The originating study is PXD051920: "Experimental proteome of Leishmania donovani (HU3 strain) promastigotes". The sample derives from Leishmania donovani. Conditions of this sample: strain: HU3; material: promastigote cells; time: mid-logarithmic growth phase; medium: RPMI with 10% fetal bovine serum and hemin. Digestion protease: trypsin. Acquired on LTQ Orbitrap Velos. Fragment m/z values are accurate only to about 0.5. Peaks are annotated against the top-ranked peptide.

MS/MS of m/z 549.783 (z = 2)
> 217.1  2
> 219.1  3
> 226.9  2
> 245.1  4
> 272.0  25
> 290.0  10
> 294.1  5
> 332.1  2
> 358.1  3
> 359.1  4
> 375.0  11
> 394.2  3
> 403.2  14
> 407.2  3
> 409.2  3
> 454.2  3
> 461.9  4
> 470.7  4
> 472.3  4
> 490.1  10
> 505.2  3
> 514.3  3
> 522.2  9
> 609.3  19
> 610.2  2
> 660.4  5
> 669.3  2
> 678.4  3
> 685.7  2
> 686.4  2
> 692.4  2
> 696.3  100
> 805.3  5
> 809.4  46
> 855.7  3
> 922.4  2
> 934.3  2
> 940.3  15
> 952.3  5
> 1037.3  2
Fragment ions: b3-H2O+ 272.0 | b3+ 290.0 | y2+ 294.1 | a4+ 375.0 | b4+ 403.2 | y3+ 407.2 | y8++ 470.7 | b5+ 490.1 | y9++ 514.3 | y4+ 522.2 | y5+ 609.3 | y5+ isotope 610.2 | y6+ 696.3 | b8+ 805.3 | y7+ 809.4 | y8-H2O+ 922.4 | b9-H2O+ 934.3 | y8+ 940.3 | b9+ 952.3
Ranking:
1. ASMLSSDIFK (0.99)
PTMs: none
Formula: C48H79N11O16S
Calculated monoisotopic mass: 1097.5427 Da
Intensity explained: 83%
Bond coverage: 9 of 9
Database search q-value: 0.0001
Order not fixed by the main ion series: none